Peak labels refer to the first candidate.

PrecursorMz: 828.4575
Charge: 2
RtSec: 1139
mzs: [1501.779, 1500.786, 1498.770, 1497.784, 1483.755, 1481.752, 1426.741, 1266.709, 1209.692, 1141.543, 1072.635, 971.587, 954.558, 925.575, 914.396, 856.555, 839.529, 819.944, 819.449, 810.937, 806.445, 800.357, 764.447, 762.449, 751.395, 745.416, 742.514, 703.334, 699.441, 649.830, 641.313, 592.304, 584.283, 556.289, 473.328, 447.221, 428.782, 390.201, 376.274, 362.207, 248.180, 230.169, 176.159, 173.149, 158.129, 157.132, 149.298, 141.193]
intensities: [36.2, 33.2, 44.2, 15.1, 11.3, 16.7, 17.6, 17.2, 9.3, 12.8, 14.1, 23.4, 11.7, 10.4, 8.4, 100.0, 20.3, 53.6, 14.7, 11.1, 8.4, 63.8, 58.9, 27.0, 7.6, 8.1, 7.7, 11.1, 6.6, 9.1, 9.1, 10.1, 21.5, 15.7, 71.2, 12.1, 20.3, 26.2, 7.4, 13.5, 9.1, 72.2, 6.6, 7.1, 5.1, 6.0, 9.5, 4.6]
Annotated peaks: 376.274 is y1 | 473.328 is y2 | 742.514 is y4 | 856.555 is y5 | 428.782 is y5 2+ | 971.587 is y6 | 1072.635 is y7 | 1209.692 is y8 | 1266.709 is y9 | 390.201 is b1 | 447.221 is b2 | 584.283 is b3 | 800.357 is b5 | 914.396 is b6 | 592.304 is b8 2+ | 839.529 is y5-NH3 | 954.558 is y6-NH3 | 362.207 is a1 | 556.289 is a3 | 819.449 is p-H2O 2+ | 819.944 is p-NH3 2+ | 230.169 is intact tag
Peptide: [TMT6plex]-C[Carbamidomethyl]GHTN[Deamidated]NLRPK[TMT6plex], 99%
Modified residues: a TMT 6/10/11-plex tag on the N-terminus, carbamidomethylation on C1, deamidation on N5 and a TMT 6/10/11-plex tag on K10
Chemical formula: C64[13C]8H120N20[15N]2O20S
Calculated monoisotopic mass: 1654.8979 Da
Precursor mass error: +1.5 ppm
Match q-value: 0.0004
Observed mass: 1654.900 Da
Order taken from the database: L7-R8

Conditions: The study's record names Homo sapiens and Mus musculus. Conditions of this sample: method: TMT isobaric labelling, high pH reversed-phase fractionation, nanoLC-MS/MS DDA; fraction: fraction 11. The protease used was trypsin. Spectra were acquired by HCD fragmentation.